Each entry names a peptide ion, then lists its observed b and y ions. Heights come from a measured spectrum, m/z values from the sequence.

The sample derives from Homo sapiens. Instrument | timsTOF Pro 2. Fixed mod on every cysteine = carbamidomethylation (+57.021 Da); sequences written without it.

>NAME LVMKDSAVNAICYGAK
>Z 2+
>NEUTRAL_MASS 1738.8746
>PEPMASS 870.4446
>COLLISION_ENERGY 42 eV
m/z (Th)	Rel. Int.	Annotation
344.200	43	b3
438.235	86	y4
472.295	54	b4
587.322	46	b5
598.265	38	y5
674.354	19	b6
711.349	100	y6
745.391	35	b7
782.387	62	y7
844.460	62	b8
896.429	79	y8
995.498	65	y9
1029.540	95	b10
1066.535	46	y10
1142.624	98	b11
1153.567	95	y11
1268.594	38	y12
1302.654	17	b12
1396.689	54	y13
$$$$

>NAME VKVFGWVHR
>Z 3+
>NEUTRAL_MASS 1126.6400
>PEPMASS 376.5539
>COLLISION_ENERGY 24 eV
m/z (Th)	Rel. Int.	Annotation
312.178	92	y2
327.677	66	y5^2+
401.211	76	y6^2+
411.246	100	y3
514.793	53	y8^2+
597.326	26	y4
654.347	29	y5
717.408	29	b6
801.415	24	y6
816.477	56	b7
900.484	51	y7
$$$$

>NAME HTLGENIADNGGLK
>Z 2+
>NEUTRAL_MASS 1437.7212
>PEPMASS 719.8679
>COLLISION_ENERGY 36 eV
m/z (Th)	Rel. Int.	Annotation
239.114	76	b2
352.198	56	b3
374.240	91	y4
488.283	94	y5
538.262	29	b5
603.310	23	y6
652.305	32	b6
674.347	49	y7
765.389	65	b7
787.431	26	y8
836.426	12	b8
901.474	11	y9
951.453	53	b9
1030.516	24	y10
1087.538	100	y11
1179.539	70	b12
1200.622	76	y12
1292.623	58	b13
1301.670	56	y13
$$$$

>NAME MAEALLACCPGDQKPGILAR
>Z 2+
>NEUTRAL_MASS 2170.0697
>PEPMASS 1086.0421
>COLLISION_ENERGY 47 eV
m/z (Th)	Rel. Int.	Annotation
332.127	43	b3
403.165	97	b4
626.398	85	y6
629.333	97	b6
700.370	51	b7
860.400	43	b8
882.552	16	y8
1151.653	100	y11
1542.752	16	y14
$$$$

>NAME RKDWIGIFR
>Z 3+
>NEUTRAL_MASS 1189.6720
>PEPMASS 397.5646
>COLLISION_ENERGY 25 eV
m/z (Th)	Rel. Int.	Annotation
322.187	11	y2
350.200	34	b5^2+
400.230	100	b3
435.271	41	y3
492.293	47	y4
586.310	22	b4
605.377	54	y5
$$$$

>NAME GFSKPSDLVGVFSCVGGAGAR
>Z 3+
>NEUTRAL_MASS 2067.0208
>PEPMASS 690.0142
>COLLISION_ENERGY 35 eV
m/z (Th)	Rel. Int.	Annotation
303.178	29	y3
374.215	12	y4
420.224	33	b4
431.236	45	y5
488.258	70	y6
494.759	48	b10^2+
587.326	100	y7
604.309	12	b6
618.811	13	y13^2+
675.353	31	y14^2+
719.336	13	b7
741.358	28	b14^2+
747.357	17	y8
776.383	21	y16^2+
832.420	5	b8
834.389	14	y9
931.488	5	b9
932.473	24	y19^2+
981.457	29	y10
988.510	54	b10
1080.526	19	y11
1087.578	18	b11
1137.547	25	y12
$$$$

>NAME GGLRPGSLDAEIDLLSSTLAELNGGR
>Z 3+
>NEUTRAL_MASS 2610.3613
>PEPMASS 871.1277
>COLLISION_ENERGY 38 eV
m/z (Th)	Rel. Int.	Annotation
384.235	17	b4
403.205	22	y4
415.230	19	y8^2+
427.230	9	b9^2+
462.749	5	b10^2+
516.289	44	y5
527.270	73	b11^2+
583.812	24	b12^2+
641.325	100	b13^2+
645.331	25	y6
697.867	27	b14^2+
716.369	30	y7
738.426	10	b8
754.409	23	b15^2+
797.925	5	b16^2+
829.453	27	y8
841.441	10	b17^2+
891.965	9	b18^2+
924.490	22	b10
930.500	26	y9
984.026	5	b20^2+
1017.532	15	y10
1053.532	5	b11
1104.564	37	y11
1166.616	11	b12
1190.621	16	b24^2+
1217.648	29	y12
1281.643	25	b13
1394.727	10	b14
1681.875	9	b17
$$$$

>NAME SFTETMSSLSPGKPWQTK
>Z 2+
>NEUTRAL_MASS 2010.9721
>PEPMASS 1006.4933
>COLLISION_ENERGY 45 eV
m/z (Th)	Rel. Int.	Annotation
562.298	21	y4
566.246	82	b5
659.351	44	y5
697.286	84	b6
784.318	81	b7
941.520	47	y8
1028.552	24	y9
1071.466	23	b10
1141.636	18	y10
1168.519	18	b11
1228.668	18	y11
1315.700	35	y12
1446.741	50	y13
1547.789	18	y14
1676.831	100	y15
$$$$

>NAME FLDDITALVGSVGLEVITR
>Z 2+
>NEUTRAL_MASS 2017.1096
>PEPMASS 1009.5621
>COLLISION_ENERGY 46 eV
m/z (Th)	Rel. Int.	Annotation
276.167	55	y2
376.187	19	b3
389.251	16	y3
488.319	42	y4
491.214	79	b4
604.298	57	b5
617.362	14	y5
705.345	16	b6
730.446	60	y6
776.383	100	b7
787.467	30	y7
886.536	51	y8
889.467	55	b8
973.568	81	y9
988.535	14	b9
1030.589	17	y10
1129.658	48	y11
1132.589	29	b11
1231.657	16	b12
1242.742	60	y12
1313.779	51	y13
1414.826	14	y14
$$$$